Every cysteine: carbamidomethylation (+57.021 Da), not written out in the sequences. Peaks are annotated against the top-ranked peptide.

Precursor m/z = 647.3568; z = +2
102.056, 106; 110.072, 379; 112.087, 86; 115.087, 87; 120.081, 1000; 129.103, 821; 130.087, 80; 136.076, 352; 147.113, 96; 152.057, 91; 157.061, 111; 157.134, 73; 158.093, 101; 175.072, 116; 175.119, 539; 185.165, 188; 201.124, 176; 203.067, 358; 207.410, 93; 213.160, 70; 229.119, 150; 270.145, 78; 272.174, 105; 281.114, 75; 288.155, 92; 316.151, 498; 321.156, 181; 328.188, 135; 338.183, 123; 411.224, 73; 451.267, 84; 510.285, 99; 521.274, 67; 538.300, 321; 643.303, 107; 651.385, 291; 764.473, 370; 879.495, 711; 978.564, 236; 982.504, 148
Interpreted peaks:
175.119 y1 +R
338.183 y2 +Y
451.267 y3 +L
538.300 y4 +S
651.385 y5 +L
764.473 y6 +L
879.495 y7 +D
978.564 y8 +V
203.067 b2 +SD
316.151 b3 +L
158.093 y1-NH3
321.156 y2-NH3
521.274 y4-NH3
175.072 a2
288.155 a3
185.165 int LV-CO
201.124 int LS
213.160 int LV
229.119 int DL
328.188 int DLV
112.087 imm(R-NH3)
136.076 imm(Y)
Assignment: SDLVDLLSLYR
ID confidence: 0.99
Mods: none | Monoisotopic mass: 1292.6976 Da | Mass error: +1.1 ppm | Matched intensity: 59% | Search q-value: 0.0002 | Protein match: homocitrate synthase (lys-5, V5IKX8) | Precursor neutral mass: 1292.699 Da | Order not fixed by the main ion series: S1-D2

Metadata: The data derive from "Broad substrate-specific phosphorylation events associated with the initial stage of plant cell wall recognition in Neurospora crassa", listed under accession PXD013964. Sampled organism(s): Neurospora crassa. Recorded for this sample: strain: FGSC 2489; genotype: wild type; medium: Vogel's salts, pre-grown on 2% sucrose; treatment: glucomannodextrins; dose: 2 mM; time: 2 minute; extract: IMAC phosphopeptide enrichment. Digested with trypsin. Spectra were acquired on Q Exactive.